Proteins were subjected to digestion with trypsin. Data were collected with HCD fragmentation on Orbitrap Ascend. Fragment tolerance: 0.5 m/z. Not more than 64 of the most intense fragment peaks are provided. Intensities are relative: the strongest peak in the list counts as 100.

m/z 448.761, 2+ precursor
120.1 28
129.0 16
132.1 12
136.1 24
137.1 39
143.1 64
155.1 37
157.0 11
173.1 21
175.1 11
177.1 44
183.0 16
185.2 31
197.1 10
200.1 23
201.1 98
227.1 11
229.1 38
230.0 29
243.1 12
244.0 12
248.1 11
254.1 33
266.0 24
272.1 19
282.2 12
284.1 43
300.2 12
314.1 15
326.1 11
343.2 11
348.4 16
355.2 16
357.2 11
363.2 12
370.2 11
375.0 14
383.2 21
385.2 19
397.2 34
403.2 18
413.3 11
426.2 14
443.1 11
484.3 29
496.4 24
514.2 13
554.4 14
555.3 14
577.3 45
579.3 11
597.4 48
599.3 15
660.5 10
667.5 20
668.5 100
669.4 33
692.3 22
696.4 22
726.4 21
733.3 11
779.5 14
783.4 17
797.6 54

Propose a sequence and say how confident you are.
VEATVIEK[Label:13C(6)15N(2)] (0.99)

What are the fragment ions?
- y1, 155.1
- y2, 284.1
- y3, 397.2
- y4, 496.4
- y5, 597.4
- y6, 668.5
- y7, 797.6
- b2, 229.1
- b3, 300.2
- y1-H2O, 137.1
- y5-H2O, 579.3
- y7-H2O, 779.5
- b3-H2O, 282.2
- b4-H2O, 383.2
- a2, 201.1
- a3, 272.1
- y6 isotope, 669.4

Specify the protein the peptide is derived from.
Large ribosomal subunit protein bL21m (MRPL21, Q7Z2W9), residues 156 to 163.

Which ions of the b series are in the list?
b2 and b3.